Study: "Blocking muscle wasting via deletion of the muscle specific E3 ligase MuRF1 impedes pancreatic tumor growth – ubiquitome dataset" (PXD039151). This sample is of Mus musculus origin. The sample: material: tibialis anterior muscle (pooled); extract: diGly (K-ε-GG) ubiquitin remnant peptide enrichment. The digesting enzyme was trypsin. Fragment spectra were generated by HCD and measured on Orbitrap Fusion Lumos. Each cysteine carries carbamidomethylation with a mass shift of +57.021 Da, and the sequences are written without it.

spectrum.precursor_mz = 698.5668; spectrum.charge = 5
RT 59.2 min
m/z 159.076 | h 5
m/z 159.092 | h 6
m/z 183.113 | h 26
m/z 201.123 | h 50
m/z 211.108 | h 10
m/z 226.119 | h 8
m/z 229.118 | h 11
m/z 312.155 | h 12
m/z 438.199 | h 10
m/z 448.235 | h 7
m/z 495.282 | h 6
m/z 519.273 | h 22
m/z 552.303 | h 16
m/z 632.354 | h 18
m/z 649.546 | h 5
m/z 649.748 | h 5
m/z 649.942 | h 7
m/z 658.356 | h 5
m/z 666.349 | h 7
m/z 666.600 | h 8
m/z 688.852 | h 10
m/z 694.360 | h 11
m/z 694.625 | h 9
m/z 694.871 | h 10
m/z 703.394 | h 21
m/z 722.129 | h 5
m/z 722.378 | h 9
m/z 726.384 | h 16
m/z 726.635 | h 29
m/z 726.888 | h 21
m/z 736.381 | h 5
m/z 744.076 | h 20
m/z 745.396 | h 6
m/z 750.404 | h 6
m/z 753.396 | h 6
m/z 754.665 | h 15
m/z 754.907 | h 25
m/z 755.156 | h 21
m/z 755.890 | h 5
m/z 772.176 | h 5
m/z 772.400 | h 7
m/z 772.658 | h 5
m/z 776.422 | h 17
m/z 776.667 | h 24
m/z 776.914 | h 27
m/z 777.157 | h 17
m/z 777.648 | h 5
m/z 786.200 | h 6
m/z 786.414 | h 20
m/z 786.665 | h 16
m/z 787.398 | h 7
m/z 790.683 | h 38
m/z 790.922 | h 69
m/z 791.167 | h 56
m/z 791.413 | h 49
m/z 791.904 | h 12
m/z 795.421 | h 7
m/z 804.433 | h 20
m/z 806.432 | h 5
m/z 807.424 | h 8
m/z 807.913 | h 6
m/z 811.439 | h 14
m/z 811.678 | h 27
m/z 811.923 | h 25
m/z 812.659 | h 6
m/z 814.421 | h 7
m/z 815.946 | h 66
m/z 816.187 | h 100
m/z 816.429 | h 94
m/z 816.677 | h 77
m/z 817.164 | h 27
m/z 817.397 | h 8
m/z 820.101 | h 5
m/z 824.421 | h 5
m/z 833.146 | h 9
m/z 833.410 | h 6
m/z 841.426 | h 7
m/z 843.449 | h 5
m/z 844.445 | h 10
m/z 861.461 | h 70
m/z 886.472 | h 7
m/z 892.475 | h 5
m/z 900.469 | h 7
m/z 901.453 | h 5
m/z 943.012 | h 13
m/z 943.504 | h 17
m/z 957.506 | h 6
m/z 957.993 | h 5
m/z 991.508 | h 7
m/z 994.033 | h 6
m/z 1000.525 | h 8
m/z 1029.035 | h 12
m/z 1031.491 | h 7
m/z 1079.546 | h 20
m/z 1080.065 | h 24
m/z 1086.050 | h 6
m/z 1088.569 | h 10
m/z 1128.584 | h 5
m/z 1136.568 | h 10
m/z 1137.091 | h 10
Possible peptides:
1. EVTGSIQLCRDAGIRVIMITGDNKGTAIAICR: 90%
Modified residues: only the fixed ones; Chemical formula: C145H254N46O47S3; Calculated mass: 3487.8062 Da; Precursor mass error: -2.4 ppm; Backbone bonds with an ion: 12 of 31; Residues whose order the peaks leave open: E1-V2, T3-D11, A12-M18, T20-D22, I30-R32
Labelled peaks: 448.235 [y3]; 519.273 [y4]; 632.354 [y5]; 703.394 [y6]; 804.433 [y7]; 861.461 [y8]; 495.282 [y9(2+)]; 552.303 [y10(2+)]; 688.852 [y13(2+)]; 745.396 [y14(2+)]; 744.076 [y21(3+)]; 229.118 [b2]; 1000.525 [b18(2+)]; 843.449 [y8-H2O]; 844.445 [y8-NH3]; 736.381 [y14-H2O(2+)]; 211.108 [b2-H2O]; 312.155 [b3-H2O]; 991.508 [b18-H2O(2+)]; 201.123 [a2]